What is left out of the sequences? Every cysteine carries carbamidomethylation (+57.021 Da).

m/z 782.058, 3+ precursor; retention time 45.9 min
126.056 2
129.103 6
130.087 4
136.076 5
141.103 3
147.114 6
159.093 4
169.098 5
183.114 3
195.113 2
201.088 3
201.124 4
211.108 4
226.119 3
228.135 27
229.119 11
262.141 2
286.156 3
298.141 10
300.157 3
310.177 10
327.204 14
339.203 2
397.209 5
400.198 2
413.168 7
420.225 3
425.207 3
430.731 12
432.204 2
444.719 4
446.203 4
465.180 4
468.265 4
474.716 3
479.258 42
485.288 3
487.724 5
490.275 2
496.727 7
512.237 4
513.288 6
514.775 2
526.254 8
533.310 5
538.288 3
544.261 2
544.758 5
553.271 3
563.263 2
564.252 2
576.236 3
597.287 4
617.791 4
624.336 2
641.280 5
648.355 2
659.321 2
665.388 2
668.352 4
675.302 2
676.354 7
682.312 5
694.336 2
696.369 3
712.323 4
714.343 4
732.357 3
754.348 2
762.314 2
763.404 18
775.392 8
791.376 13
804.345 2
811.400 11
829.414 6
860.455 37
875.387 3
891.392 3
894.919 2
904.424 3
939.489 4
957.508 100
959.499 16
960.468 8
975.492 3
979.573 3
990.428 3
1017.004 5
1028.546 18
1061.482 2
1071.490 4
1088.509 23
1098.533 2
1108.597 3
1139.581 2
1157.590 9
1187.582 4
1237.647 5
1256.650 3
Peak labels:
y(1) +K: 147.114
y(2) +D: 262.141
y(3) +Y: 425.207
y(4) +I: 538.288
y(6) +PQ: 763.404
y(7) +P: 860.455
y(7)^2+: 430.731
y(8) +P: 957.508
y(8)^2+: 479.258
y(9) +A: 1028.546
y(9)^2+: 514.775
y(10) +E: 1157.590
y(11) +V: 1256.650
b(2) +IN: 228.135
b(3) +V: 327.204
b(4) +W: 513.288
b(5) +Y: 676.354
b(6) +D: 791.376
b(9) +PAE: 1088.509
b(10) +V: 1187.582
y(1)-18: 129.103
y(1)-17: 130.087
y(8)-18: 939.489
y(10)-18: 1139.581
b(2)-17: 211.108
b(3)-17: 310.177
b(5)-17: 659.321
b(9)-17: 1071.490
a(4): 485.288
a(5): 648.355
int. PA-28: 141.103
int. PA: 169.098
int. PP: 195.113
int. AE: 201.088
int. EV-28: 201.124
int. PQ: 226.119
int. EV: 229.119
int. VW: 286.156
int. PAE: 298.141
int. AEV: 300.157
int. PQI: 339.203
int. PAEV: 397.209
int. NVW: 400.198
int. DPAE: 413.168
int. PPPQ: 420.225
int. WYD: 465.180
int. PAEVE: 526.254
int. PPPQI: 533.310
int. NVWY: 563.263
int. VWYD: 564.252
int. PAEVEA: 597.287
imm(Y): 136.076
imm(W): 159.093
Likeliest peptide: INVWYDPAEVEAPPPQIYDK, probability 99%
Theoretical neutral mass: 2343.1423 Da | Backbone bonds with an ion: 15 of 19 | Residues whose order the peaks leave open: I1-N2, P7-E9, P15-Q16

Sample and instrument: The sample material stems from Homo sapiens. Peptides were fragmented with HCD.